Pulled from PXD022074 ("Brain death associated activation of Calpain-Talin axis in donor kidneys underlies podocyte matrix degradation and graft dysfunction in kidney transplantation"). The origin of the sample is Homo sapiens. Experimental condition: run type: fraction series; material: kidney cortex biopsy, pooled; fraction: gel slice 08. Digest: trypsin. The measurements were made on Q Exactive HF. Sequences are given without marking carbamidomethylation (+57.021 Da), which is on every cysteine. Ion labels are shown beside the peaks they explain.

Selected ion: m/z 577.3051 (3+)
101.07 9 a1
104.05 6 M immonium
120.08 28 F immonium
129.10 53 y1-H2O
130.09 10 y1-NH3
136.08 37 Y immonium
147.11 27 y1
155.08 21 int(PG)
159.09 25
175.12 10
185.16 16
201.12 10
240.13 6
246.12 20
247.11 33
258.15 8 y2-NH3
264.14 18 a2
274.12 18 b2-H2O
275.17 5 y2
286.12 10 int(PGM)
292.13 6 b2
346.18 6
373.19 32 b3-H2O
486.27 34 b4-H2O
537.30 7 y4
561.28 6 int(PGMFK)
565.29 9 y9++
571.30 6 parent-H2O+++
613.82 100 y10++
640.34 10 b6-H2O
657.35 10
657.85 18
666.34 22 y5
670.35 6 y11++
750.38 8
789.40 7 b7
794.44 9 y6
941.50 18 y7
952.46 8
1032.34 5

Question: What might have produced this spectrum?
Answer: {"QYVIPGMFKEVYQK": "confident, 99%"}

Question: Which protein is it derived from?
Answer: Cytoplasmic aconitate hydratase (ACO1, P21399), residues 602 to 615.

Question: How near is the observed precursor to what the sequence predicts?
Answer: Theoretical m/z 577.3042; mass error +1.5 ppm.

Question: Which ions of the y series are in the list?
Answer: y1, y2, y4, y5, y6, y7, y9, y10 and y11.